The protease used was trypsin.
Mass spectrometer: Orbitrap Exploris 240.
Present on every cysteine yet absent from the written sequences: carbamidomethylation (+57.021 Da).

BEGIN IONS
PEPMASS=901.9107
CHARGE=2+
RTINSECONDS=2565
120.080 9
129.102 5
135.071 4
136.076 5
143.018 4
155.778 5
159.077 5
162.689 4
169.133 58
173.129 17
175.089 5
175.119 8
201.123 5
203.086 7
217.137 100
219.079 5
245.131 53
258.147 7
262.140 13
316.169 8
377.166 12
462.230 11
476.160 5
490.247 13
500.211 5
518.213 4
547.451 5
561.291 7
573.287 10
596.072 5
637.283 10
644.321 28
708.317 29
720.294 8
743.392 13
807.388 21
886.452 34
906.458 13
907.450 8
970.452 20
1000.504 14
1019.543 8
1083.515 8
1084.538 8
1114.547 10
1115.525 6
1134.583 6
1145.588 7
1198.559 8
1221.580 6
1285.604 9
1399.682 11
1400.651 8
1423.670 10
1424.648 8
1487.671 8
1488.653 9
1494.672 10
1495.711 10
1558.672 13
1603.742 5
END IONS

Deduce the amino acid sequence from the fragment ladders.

The precursor's neutral mass is 1801.807 Da, given m/z 901.9107 and charge 2+.

y ladder as read from the C-terminus, with water plus a proton (19.018) as the base:
y2 262.140: +243.122 = possibly D + K, or R + S
y3 377.166: +115.026 = D
y4 490.247: +113.081 = L/I
y5 637.283: +147.036 = M(+15.99)
y6 708.317: +71.034 = A
y7 807.388: +99.071 = V
y8 970.452: +163.064 = Y
y10 1198.559: +228.107 = possibly D + L/I, or E + V, or M + P
y11 1285.604: +87.045 = S
y12 1400.651: +115.047 = D
y13 1487.671: +87.020 = S
The last y ion falls 315.14 short of MH+, which corresponds to a stretch of undetermined residues

The b ions, taken from the N-terminus, build up from a proton (1.007):
b2 245.131: +244.124 = possibly F + P, or L/I + M
b3 316.169: +71.038 = A
b? 720.294: +404.125 = a stretch of undetermined residues

From b 720.294, y 1198.559 and the neutral mass: 115.03 = D
From b 720.294, y 970.452 and the neutral mass: 113.08 = L/I

Together the steps give [gap 244.124]ASDSDLYVAM(+15.99)LD[gap 243.122], with each open stretch written as its mass. Any L could be I.

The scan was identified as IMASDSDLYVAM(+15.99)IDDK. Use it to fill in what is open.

244.124 = IM (calculated 244.125)
243.122 = DK (calculated 243.122)
Total: 1801.811 Da calculated, 1801.807 Da from the precursor.

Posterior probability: 0.99
Annotated peaks: y_2 (262.140), y_3 (377.166), y_4 (490.247), y_5 (637.283), y_6 (708.317), y_7 (807.388), y_8 (970.452), y_10 (1198.559), y_11 (1285.604), y_12 (1400.651), y_13 (1487.671), y_14 (1558.672), b_2 (245.131), b_3 (316.169), b_7 (720.294), y_1-18 (129.102), y_5-64 (573.287), y_6-64 (644.321), y_7-64 (743.392), y_8-64 (906.458), y_9-64 (1019.543), b_5-18 (500.211), a_2 (217.137), int AS (159.077), int MA-28 (175.089), int MA (203.086), int AM(+15.99) (219.079), immonium Y (136.076)